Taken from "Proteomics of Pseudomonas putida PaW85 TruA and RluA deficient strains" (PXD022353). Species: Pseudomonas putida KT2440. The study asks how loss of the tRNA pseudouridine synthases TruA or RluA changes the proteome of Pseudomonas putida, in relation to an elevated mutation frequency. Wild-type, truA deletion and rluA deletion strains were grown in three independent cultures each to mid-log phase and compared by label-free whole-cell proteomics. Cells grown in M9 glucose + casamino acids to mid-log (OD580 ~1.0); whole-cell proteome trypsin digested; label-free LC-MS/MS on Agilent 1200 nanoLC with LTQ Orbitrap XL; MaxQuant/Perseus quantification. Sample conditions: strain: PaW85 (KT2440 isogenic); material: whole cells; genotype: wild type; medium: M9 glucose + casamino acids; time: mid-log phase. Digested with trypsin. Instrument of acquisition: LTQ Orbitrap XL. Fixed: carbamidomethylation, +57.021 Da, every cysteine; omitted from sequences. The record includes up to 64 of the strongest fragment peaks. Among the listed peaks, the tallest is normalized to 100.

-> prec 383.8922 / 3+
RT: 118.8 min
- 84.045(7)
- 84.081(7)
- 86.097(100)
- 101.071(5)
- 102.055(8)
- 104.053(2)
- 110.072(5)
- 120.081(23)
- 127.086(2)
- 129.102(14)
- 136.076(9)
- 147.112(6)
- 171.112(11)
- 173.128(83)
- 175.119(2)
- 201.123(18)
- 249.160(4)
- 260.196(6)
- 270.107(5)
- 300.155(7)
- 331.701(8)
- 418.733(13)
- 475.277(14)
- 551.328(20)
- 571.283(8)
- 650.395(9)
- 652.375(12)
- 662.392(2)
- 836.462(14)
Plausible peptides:
1. TVLGEVFTRK, probability 99%
Mods: none | Theoretical neutral mass: 1148.6554 Da | Precursor mass error: -0.5 ppm | Share of listed intensity explained: 84% | Bond coverage: 5 of 9 | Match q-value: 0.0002 | Protein: Oxidoreductase with FAD/NAD(P)-binding domain (yhiN, Q88D74) | Position in protein: 281-290 | Residues whose order the peaks leave open: T1-V2, G4-E5, F7-R9
What each peak is:
- 84.045(7) immonium E-H2O
- 84.081(7) immonium K-NH3
- 86.097(100) immonium L/I
- 101.071(5) n/a
- 102.055(8) immonium E
- 104.053(2) n/a
- 110.072(5) n/a
- 120.081(23) immonium F
- 127.086(2) n/a
- 129.102(14) y1-H2O
- 136.076(9) n/a
- 147.112(6) y1
- 171.112(11) int. LG
- 173.128(83) a2
- 175.119(2) n/a
- 201.123(18) b2
- 249.160(4) n/a
- 260.196(6) n/a
- 270.107(5) n/a
- 300.155(7) int. LGE
- 331.701(8) n/a
- 418.733(13) y7++
- 475.277(14) y8++
- 551.328(20) y4
- 571.283(8) n/a
- 650.395(9) y5
- 652.375(12) n/a
- 662.392(2) n/a
- 836.462(14) y7